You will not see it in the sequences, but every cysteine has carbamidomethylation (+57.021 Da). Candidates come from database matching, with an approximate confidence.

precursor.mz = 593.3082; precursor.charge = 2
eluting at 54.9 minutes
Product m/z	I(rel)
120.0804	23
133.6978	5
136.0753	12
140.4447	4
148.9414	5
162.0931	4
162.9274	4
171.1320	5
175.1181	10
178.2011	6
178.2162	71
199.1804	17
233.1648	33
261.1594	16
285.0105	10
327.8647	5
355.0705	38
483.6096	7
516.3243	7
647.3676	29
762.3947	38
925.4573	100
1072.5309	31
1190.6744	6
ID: IFYDMK[GG]VR (firm, 99%)
Mods: a diglycine remnant of ubiquitin on K6
Formula: C54H84N14O14S
Calculated monoisotopic mass: 1184.6012 Da
Mass error: +0.5 ppm
Share of listed intensity explained: 61%
Bond coverage: 6 of 7
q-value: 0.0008
Taxon: Homo sapiens
Measured neutral mass: 1184.602 Da
Peak assignments: 120.0804 = Imm-F, 136.0753 = Imm-Y, 175.1181 = y1, 233.1648 = a2, 261.1594 = b2, 516.3243 = y3, 647.3676 = y4, 762.3947 = y5, 925.4573 = y6, 1072.5309 = y7

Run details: Sample from Homo sapiens. Experimental condition: strain: HEK293T; material: cells; extract: K-ε-GG ubiquitin remnant peptide enrichment. Protein cleavage by trypsin. Instrument: Orbitrap Fusion Lumos (fragmentation by HCD).